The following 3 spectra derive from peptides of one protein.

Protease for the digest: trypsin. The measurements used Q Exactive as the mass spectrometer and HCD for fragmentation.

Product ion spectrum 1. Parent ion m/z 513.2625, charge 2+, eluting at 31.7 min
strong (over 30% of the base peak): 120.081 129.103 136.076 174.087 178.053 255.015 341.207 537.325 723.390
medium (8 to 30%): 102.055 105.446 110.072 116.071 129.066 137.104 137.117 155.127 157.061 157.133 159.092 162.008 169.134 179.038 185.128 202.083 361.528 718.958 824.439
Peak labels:
- immonium E, 102.055
- y1-H2O, 137.117
- y1, 155.127
- immonium W, 159.092
- a2, 174.087
- b2, 202.083
- y2, 341.207
- y4, 537.325
- y6, 723.390
- y7, 824.439
Leading candidate: NSTGEPVWK(+8)
Match confidence: 99%
Competing matches: n/a

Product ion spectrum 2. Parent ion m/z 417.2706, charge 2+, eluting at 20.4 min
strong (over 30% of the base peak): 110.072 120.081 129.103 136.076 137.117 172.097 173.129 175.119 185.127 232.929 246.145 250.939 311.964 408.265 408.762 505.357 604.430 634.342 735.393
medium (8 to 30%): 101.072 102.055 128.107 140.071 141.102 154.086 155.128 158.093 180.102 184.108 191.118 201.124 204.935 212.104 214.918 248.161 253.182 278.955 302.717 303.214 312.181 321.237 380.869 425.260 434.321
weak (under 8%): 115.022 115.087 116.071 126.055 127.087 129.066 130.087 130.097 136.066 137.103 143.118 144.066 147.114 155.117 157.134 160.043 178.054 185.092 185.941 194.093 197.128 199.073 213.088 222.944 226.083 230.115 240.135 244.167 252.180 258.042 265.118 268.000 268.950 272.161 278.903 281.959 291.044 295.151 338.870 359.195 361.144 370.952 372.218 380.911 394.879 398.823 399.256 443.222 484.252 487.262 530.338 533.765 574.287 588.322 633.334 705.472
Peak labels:
- a1, 101.072
- y1, 185.127
- b2-H2O, 212.104
- b2-NH3, 213.088
- b2, 230.115
- y4²⁺, 253.182
- y5²⁺, 302.717
- y2, 321.237
- prec-H2O²⁺, 408.265
- y3, 434.321
- y4, 505.357
- y5, 604.430
- y6, 705.472
Leading candidate: QTVALK(+8)R(+10)
Match confidence: 99%
Competing matches: n/a

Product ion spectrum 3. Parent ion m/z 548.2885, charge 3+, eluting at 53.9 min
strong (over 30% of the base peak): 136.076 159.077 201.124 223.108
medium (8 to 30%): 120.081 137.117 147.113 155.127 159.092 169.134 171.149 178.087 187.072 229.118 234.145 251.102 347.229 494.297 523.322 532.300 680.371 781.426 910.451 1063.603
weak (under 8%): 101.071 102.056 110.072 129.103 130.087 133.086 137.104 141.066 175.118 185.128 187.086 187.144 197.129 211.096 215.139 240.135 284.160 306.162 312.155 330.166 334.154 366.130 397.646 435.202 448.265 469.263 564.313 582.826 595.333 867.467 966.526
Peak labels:
- immonium Q, 101.071
- immonium F, 120.081
- immonium Y, 136.076
- y1-H2O, 137.117
- y1, 155.127
- immonium W, 159.092
- int. PV-CO, 169.134
- int. LT-CO, 187.144
- int. PV, 197.129
- int. DL-CO, 201.124
- int. LT, 215.139
- a2, 223.108
- int. DL, 229.118
- b2, 251.102
- int. FW-CO, 306.162
- int. PVD, 312.155
- int. DLT, 330.166
- int. FW, 334.154
- b3, 366.130
- int. PVDK(+8), 448.265
- y3, 469.263
- y8²⁺, 532.300
- y9²⁺, 582.826
- int. PVDK(+8)F, 595.333
- y6, 867.467
- y7, 966.526
- y8, 1063.603
Leading candidate: SYDLTPVDK(+8)FWQK(+8)
Match confidence: 99%
Competing matches: n/a

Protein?
Sec1 family domain-containing protein 1 (SCFD1, Q8WVM8, Homo sapiens).

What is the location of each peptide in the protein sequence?
QTVALKR (19-25), NSTGEPVWK (36-44), SYDLTPVDKFWQK (316-328).

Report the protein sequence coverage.
Coverage: 29 of 642 residues, 5%.